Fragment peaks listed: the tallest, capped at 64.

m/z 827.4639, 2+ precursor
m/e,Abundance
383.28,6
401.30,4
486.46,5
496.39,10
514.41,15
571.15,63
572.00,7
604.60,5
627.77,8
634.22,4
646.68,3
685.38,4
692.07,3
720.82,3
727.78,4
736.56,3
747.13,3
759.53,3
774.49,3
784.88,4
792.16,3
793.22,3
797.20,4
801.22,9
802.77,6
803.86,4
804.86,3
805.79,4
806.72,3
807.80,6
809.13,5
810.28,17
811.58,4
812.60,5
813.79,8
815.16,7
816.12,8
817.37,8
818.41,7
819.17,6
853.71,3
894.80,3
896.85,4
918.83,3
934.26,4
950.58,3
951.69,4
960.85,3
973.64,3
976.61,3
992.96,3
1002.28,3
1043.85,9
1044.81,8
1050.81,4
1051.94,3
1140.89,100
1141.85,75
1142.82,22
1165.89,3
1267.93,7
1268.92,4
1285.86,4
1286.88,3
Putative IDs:
1. SLAELPPGSVVGTASLR: 99%
Modifications: none; Molecular formula: C72H124N20O24; Calculated monoisotopic mass: 1652.9097 Da; Share of listed intensity explained: 56%; Order not fixed by the main ion series: S1-E4, P7-S9, G12-R17
What each peak is:
  401.30 b4
  486.46 a5
  496.39 b5-18
  514.41 b5
  571.15 y12^2
  604.60 y6
  627.77 y13^2
  802.77 y8
  803.86 y8 iso1
  951.69 b10
  1043.85 y11
  1050.81 b11
  1051.94 b11 iso1
  1140.89 y12
  1141.85 y12 iso1

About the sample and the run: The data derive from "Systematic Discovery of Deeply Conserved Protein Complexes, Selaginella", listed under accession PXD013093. Source species: Selaginella moellendorffii. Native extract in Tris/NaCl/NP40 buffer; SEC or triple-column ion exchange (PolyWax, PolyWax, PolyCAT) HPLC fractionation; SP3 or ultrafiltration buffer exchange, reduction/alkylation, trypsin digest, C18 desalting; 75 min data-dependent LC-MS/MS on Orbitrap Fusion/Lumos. Conditions of this sample: run type: fraction series; material: green tissue; extract: native protein extract, size exclusion chromatography; fraction: SEC fraction 26. The digesting enzyme was trypsin. What were the spectra measured on? Orbitrap Fusion Lumos. The fragment scans are low resolution (about ±0.5 m/z).